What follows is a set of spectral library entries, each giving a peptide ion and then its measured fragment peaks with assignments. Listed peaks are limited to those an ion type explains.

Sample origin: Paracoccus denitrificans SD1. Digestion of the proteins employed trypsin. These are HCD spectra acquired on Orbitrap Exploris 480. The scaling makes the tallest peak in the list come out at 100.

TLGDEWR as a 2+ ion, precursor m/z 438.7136
(74.061,11%) (a1), (84.045,4%) (imm(E-H2O)), (86.097,100%) (imm(L/I)), (88.040,3%) (imm(D))
(102.055,3%) (imm(E)), (159.091,7%) (imm(W)), (175.119,12%) (y1), (187.144,90%) (a2)
(215.139,11%) (b2), (254.150,6%) (b3-H2O), (272.160,5%) (b3), (361.198,5%) (y2)
(490.241,6%) (y3), (662.286,43%) (y5), (775.369,3%) (y6)
Confidence: 98%

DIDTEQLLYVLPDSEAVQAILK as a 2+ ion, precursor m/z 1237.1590
(229.119,5%) (b2), (260.197,4%) (y2), (328.114,2%) (int DTE-H2O), (344.144,4%) (b3)
(346.124,2%) (int DTE), (355.234,2%) (int QLL), (359.155,7%) (int TEQ), (427.182,2%) (b4-H2O)
(444.317,7%) (y4), (445.191,7%) (b4), (472.243,4%) (int TEQL), (474.183,7%) (int DTEQ)
(500.198,4%) (int PDSEA), (518.298,2%) (int QLLY), (556.226,9%) (b5-H2O), (572.375,11%) (y5)
(574.235,6%) (b5), (599.268,7%) (int PDSEAV), (671.440,3%) (y6), (684.285,6%) (b6-H2O)
(702.295,19%) (b6), (742.481,2%) (y7), (787.377,2%) (a7), (797.369,10%) (b7-H2O)
(798.359,13%) (b7-NH3), (815.378,38%) (b7), (910.448,8%) (b8-H2O), (911.445,25%) (b8-NH3)
(928.459,24%) (b8), (958.562,9%) (y9), (1091.522,16%) (b9), (1170.636,100%) (y11)
(1173.578,6%) (b10-NH3), (1190.592,10%) (b10), (1283.721,70%) (y12), (1303.667,3%) (b11)
(1382.791,41%) (y13), (1545.851,43%) (y14), (1658.934,19%) (y15)
Confidence: 99%

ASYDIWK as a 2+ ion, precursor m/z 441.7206
(84.081,9%) (imm(K-NH3)), (86.097,100%) (imm(L/I)), (88.040,5%) (imm(D)), (129.102,16%) (y1-H2O)
(130.086,5%) (y1-NH3), (131.082,28%) (a2), (136.076,29%) (imm(Y)), (147.113,12%) (y1)
(159.076,20%) (b2), (159.092,9%) (imm(W)), (223.108,7%) (int SY-CO), (251.102,3%) (int SY)
(279.097,4%) (int YD), (316.165,2%) (y2-NH3), (333.192,21%) (y2), (366.129,5%) (int SYD)
(392.181,5%) (int YDI), (446.276,7%) (y3), (479.210,2%) (int SYDI), (561.304,13%) (y4)
(724.366,13%) (y5), (811.397,8%) (y6)
Confidence: 99%

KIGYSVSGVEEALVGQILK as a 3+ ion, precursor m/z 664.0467
(147.113,19%) (y1), (157.133,5%) (int AL-CO), (185.128,3%) (int AL), (185.165,8%) (int LV-CO)
(186.088,14%) (int GQ), (187.108,5%) (int SV), (201.086,5%) (int EA), (213.160,3%) (int LV)
(229.119,5%) (int VE), (241.081,7%) (int EE-H2O), (242.187,5%) (b2), (259.092,14%) (int EE)
(260.197,20%) (y2), (285.156,13%) (int VGQ), (286.139,3%) (int GVE), (299.171,18%) (int GQI)
(312.118,3%) (int EEA-H2O), (330.129,6%) (int EEA), (373.281,12%) (y3), (387.712,3%) (b8-H2O^2)
(398.242,9%) (int LVGQ), (412.256,3%) (int GQIL), (462.271,5%) (b4), (483.330,6%) (y4-H2O)
(484.313,5%) (y4-NH3), (501.339,7%) (y4), (510.772,6%) (b10^2), (558.361,100%) (y5)
(566.289,3%) (b11-H2O^2), (575.293,11%) (b11^2), (610.811,7%) (b12^2), (648.371,11%) (b6)
(657.429,80%) (y6), (735.403,5%) (b7), (770.513,49%) (y7), (774.412,5%) (b8-H2O)
(792.424,29%) (b8), (841.550,34%) (y8), (863.493,5%) (a9), (891.493,33%) (b9)
(970.598,18%) (y9), (1020.534,30%) (b10), (1149.585,15%) (b11), (1220.615,29%) (b12)
(1333.702,12%) (b13)
Confidence: 99%

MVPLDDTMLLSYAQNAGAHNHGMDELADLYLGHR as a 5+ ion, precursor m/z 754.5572
(326.171,34%) (int PLD), (369.199,71%) (y3), (441.197,59%) (int PLDD), (482.284,64%) (y4)
(542.245,27%) (int PLDDT), (645.348,85%) (y5), (673.286,80%) (int PLDDTM), (731.007,42%) (y20^3)
(758.439,46%) (y6), (773.698,25%) (y21^3), (797.374,59%) (y22^3), (851.732,39%) (y23^3)
(852.062,66%) (y23^3 isotope), (873.461,83%) (y7), (880.740,78%) (y24^3), (903.397,20%) (b8)
(918.430,37%) (y25^3), (944.495,100%) (y8), (1003.468,61%) (y18^2), (1038.989,30%) (y19^2)
(1096.012,51%) (y20^2), (1151.526,35%) (y21-NH3^2), (1160.033,17%) (y21^2), (1186.618,21%) (y10)
(1195.556,17%) (y22^2), (1196.058,37%) (y22^2 isotope), (1301.660,22%) (y11), (1320.605,23%) (y24^2)
Confidence: 99%

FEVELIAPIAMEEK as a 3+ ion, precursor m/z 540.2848
(120.081,51%) (imm(F)), (129.102,8%) (y1-H2O), (130.086,5%) (y1-NH3), (141.102,5%) (int AP-CO)
(147.113,14%) (y1), (169.098,6%) (int AP), (175.090,4%) (int AM-CO), (183.149,69%) (int PI-CO)
(185.128,6%) (int IA), (203.085,6%) (int AM), (211.143,20%) (int PI), (225.122,6%) (int EL-H2O)
(229.118,20%) (int EV), (243.134,8%) (int EL), (249.123,18%) (a2), (258.144,7%) (y2-H2O)
(259.091,5%) (int EE), (276.155,21%) (y2), (277.118,45%) (b2), (282.181,23%) (int IAP)
(332.125,4%) (int AME), (340.151,6%) (int EVE-H2O), (342.203,19%) (int VEL), (358.160,7%) (int EVE)
(376.186,25%) (b3), (387.186,15%) (y3-H2O), (405.197,6%) (y3), (409.209,72%) (y7^2)
(413.220,4%) (int PIAM), (444.727,5%) (y8^2), (471.245,6%) (int EVEL), (505.228,29%) (b4)
(536.237,24%) (y4), (542.267,17%) (int PIAME), (590.319,19%) (a5), (600.298,7%) (b5-H2O)
(607.275,95%) (y5), (618.314,40%) (b5), (720.359,41%) (y6), (731.393,6%) (b6)
(802.434,6%) (b7), (817.410,100%) (y7), (888.451,17%) (y8)
Confidence: 99%